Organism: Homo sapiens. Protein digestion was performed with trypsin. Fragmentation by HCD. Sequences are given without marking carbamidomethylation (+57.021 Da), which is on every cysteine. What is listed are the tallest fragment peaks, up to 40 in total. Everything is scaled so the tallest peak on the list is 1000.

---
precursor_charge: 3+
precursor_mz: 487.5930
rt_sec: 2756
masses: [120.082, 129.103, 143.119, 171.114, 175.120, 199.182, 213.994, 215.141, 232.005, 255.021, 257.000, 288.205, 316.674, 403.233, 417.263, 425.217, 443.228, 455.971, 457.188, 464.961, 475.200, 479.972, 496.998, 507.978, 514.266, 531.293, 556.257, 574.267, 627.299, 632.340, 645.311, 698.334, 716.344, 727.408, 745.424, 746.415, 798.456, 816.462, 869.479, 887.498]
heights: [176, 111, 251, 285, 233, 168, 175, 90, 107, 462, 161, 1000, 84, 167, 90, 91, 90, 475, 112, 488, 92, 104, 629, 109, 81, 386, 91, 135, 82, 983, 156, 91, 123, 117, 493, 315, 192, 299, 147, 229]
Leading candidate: VAGSAGMAALTQDIR, high, 99%
Elemental formula: C60H105N19O21S
Intensity explained: 59%
Backbone bonds with an ion: 10 of 14
Observed mass: 1459.757 Da
Peak annotations: [(175.120, "y1"), (288.205, "y2"), (403.233, "y3"), (531.293, "y4"), (632.340, "y5"), (316.674, "y5²⁺"), (745.424, "y6"), (816.462, "y7"), (887.498, "y8"), (171.114, "b2"), (443.228, "b6"), (574.267, "b7"), (645.311, "b8"), (716.344, "b9"), (514.266, "y4-NH3"), (727.408, "y6-H2O"), (798.456, "y7-H2O"), (425.217, "b6-H2O"), (556.257, "b7-H2O"), (627.299, "b8-H2O"), (698.334, "b9-H2O"), (143.119, "a2"), (215.141, "internal-LT")]